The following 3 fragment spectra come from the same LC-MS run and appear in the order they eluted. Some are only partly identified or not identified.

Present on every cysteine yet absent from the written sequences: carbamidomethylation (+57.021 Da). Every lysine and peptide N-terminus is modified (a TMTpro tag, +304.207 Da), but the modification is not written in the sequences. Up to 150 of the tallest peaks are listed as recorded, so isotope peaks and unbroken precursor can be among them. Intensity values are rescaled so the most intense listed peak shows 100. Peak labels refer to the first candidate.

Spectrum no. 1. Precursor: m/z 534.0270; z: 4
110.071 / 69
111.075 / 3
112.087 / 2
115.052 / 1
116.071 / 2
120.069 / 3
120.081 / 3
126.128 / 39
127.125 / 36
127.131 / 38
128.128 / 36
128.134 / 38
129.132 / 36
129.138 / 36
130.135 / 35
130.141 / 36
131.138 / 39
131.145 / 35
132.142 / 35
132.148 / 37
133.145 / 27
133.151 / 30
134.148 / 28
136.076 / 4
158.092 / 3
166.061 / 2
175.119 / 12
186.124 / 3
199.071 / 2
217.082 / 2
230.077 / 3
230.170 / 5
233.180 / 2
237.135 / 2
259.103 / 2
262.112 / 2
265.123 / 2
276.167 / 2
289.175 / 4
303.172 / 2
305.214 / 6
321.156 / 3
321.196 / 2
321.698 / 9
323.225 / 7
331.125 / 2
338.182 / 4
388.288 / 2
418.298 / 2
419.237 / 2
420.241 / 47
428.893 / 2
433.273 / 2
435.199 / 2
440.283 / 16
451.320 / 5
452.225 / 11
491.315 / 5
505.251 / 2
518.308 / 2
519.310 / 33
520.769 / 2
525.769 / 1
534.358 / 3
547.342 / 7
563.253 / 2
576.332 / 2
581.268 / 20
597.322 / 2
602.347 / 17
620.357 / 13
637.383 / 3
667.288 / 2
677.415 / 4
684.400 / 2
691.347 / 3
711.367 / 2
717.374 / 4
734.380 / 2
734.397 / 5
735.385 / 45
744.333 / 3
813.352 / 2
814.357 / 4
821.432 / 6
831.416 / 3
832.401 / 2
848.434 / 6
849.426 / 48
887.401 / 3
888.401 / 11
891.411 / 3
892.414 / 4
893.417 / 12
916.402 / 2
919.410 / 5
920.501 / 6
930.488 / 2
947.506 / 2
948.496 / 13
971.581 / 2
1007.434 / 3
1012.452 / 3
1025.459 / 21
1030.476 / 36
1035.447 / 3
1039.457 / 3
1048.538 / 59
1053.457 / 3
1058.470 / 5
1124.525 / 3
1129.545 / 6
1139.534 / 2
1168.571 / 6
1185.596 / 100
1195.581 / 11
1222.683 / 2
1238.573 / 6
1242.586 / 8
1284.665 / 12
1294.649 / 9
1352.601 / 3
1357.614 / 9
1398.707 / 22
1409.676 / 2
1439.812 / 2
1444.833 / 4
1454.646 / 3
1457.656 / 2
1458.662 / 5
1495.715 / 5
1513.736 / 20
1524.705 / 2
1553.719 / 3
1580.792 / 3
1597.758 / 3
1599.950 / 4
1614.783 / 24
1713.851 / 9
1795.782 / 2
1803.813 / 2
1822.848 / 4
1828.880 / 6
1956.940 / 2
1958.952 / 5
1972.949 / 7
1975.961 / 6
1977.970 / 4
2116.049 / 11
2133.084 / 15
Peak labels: no ion series assigned
Peptide: no reliable match

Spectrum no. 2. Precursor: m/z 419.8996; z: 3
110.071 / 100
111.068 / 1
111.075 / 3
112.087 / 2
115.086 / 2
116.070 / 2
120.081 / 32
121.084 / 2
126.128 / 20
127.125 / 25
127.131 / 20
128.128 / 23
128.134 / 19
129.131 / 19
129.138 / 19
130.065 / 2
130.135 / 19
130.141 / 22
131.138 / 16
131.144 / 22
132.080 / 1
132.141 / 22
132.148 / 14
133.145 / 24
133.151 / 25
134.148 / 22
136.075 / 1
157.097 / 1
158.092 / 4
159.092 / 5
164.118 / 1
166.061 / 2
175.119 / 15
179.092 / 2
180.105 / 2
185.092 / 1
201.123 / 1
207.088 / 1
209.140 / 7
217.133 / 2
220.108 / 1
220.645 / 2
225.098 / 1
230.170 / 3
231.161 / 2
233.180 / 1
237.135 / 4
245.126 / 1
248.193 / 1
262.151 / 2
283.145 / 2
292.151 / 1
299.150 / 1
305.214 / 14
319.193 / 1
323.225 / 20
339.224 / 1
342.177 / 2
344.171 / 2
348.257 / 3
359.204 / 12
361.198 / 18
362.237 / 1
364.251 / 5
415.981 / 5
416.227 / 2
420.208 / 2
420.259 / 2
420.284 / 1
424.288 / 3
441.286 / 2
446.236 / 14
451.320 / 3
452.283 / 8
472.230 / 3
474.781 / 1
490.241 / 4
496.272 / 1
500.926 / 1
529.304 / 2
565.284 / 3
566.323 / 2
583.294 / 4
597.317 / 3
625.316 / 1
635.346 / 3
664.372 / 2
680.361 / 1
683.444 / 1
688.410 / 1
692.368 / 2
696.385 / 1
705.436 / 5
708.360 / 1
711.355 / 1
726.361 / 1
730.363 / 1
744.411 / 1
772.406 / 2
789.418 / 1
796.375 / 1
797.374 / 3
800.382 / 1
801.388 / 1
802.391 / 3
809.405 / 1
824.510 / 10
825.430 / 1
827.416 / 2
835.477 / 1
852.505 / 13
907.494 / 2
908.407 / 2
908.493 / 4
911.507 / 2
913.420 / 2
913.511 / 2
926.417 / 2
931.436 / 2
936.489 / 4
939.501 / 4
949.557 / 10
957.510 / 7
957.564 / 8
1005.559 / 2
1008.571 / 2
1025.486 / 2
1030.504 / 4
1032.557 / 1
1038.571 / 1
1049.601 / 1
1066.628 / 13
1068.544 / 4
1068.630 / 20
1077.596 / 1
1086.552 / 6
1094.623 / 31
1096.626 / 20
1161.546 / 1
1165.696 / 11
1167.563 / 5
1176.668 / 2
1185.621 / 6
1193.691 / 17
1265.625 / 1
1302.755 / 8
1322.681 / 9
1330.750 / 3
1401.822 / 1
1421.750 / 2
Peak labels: no ion series assigned
Peptide: unassigned
Seems to contain ions of: RPFFPFHSPSR/4 at m/z 420.48, with y1 175.119, y2 262.151, y3 359.204, y4 446.236, y5 583.294, b3 705.436, y6 730.363, y7 827.416, b4 852.505, b5 949.557, b6 1096.626

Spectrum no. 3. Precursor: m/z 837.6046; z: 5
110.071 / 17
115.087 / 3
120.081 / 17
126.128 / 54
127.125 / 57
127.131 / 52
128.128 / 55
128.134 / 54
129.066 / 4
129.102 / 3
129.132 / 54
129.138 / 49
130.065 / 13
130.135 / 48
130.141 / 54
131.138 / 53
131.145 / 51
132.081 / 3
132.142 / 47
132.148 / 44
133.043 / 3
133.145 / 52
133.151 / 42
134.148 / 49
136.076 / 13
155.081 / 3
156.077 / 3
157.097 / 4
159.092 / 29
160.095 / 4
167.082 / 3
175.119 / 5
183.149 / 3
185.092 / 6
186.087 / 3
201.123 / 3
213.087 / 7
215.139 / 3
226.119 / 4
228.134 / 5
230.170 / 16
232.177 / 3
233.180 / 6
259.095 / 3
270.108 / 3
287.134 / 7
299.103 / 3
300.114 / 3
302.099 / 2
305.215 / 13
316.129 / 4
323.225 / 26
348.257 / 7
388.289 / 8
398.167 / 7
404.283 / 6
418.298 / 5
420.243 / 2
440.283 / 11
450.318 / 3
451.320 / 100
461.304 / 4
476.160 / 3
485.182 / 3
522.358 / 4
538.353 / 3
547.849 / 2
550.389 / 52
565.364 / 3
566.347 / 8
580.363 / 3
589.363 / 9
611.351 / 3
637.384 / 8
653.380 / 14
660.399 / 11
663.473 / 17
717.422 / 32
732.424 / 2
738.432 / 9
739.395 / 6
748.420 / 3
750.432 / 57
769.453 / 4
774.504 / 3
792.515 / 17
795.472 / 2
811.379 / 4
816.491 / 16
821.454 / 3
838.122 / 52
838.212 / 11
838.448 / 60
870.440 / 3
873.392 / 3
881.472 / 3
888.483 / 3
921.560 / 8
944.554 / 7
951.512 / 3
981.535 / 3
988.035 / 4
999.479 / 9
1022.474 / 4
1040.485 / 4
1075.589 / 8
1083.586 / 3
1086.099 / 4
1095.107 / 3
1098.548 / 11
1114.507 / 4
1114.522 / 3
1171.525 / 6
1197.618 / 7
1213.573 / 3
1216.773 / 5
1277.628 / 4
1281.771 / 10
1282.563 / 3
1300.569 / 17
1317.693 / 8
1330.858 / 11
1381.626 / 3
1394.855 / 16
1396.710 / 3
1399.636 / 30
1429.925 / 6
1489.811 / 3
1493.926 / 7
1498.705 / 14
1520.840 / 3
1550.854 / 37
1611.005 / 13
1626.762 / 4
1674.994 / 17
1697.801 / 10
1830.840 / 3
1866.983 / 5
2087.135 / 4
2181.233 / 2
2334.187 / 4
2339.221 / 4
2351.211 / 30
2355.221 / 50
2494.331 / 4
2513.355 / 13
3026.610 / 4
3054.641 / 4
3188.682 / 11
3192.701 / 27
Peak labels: no ion series assigned
Peptide: no reliable match

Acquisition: This one is from Rattus norvegicus. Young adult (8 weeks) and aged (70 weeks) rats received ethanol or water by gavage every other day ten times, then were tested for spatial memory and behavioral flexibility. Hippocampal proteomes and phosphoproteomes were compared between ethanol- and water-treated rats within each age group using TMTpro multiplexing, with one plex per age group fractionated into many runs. Experimental condition: material: hippocampus; time: young adult (8 weeks old at start); tmt mix: ethanol gavage and water gavage rats; fraction: 22. Proteolysis: trypsin. Mass spectrometer used: Q Exactive HF.